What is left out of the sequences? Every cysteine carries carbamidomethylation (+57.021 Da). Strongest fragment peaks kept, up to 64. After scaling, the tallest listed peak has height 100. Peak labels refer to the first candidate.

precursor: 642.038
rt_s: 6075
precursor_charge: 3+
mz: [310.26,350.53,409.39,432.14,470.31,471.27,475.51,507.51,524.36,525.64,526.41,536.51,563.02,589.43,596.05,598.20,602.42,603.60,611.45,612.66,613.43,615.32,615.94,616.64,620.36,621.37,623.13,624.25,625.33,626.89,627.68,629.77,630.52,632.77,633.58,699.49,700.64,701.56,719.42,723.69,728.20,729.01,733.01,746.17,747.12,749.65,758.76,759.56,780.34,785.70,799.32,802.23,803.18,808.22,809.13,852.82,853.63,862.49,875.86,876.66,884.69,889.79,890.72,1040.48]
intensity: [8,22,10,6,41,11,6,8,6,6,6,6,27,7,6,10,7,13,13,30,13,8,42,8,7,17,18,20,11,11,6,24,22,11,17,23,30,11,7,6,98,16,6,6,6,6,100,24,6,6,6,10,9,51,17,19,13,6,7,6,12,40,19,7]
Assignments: y2 = 310.26; y3 = 409.39; b4 = 470.31; b4 isotope = 471.27; b8^2 = 475.51; y4 = 524.36; y10^2 = 623.13; y12^2 = 728.20; b13^2 = 758.76; y13^2 = 785.70; b14^2 = 808.22; y7 = 862.49; y15^2 = 884.69; b15^2 = 889.79
Possible peptides:
#1 RPTDLPLRLPLQDVYK: 99%
Mods: none; Formula: C88H146N24O24; Calculated mass: 1923.0942 Da; Neutral mass: 1923.092 Da; Order not shown by the fragments: P2-T3, L5-P6, L7-R8, P10-Q12

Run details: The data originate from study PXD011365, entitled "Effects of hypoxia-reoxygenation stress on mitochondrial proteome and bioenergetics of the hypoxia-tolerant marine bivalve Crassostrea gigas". This one is from Magallana gigas. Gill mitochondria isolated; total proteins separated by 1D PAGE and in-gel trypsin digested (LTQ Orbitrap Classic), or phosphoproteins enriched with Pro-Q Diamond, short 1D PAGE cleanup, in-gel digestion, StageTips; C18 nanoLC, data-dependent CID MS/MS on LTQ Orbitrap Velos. Sample details: material: gill mitochondria; extract: phosphoprotein-enriched mitochondrial proteins. Enzymatic digestion was performed using trypsin. The fragments were produced by CID. Fragment m/z values are accurate only to about 0.5.